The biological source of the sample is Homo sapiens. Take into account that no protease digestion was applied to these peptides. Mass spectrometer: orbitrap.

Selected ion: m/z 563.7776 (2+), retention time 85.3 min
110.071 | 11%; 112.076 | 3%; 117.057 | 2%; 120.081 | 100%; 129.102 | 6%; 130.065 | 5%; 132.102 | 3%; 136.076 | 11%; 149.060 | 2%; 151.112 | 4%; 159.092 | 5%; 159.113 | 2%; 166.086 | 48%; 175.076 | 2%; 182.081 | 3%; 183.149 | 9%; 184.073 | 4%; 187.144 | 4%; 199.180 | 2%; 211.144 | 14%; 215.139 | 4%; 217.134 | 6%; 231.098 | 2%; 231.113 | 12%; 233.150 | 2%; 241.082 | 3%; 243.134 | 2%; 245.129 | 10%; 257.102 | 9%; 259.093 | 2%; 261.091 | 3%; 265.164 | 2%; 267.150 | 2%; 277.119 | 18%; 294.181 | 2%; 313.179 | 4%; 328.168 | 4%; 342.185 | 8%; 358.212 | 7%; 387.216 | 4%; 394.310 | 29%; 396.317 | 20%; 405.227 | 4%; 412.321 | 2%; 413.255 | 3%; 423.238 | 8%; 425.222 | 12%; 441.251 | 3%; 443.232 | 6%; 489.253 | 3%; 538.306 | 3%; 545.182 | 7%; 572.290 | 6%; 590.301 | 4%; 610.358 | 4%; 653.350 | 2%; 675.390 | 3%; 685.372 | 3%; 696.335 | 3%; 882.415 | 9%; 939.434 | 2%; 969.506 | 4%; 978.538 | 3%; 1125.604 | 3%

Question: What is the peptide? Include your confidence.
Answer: FPLMTIEEF 0.99

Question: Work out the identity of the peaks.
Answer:
120.081: imm F
166.086: y1
277.119: y2-H2O
211.144: int(PL)
245.129: b2
183.149: int(PL-CO)
342.185: int(PLM)
358.212: b3
217.134: a2
443.232: int(PLMT)
572.290: b5-H2O
590.301: b5
215.139: int(TI)
187.144: int(TI-CO)
241.082: int(EE-H2O)
489.253: b4
685.372: b6-H2O
243.134: int(IE)
231.098: int(EE-CO)
259.093: int(EE)

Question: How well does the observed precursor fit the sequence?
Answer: The computed m/z is 563.7781; the error is therefore -0.9 ppm.

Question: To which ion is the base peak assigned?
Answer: The peak at m/z 120.081 comes from imm F, that is, the immonium ion of phenylalanine.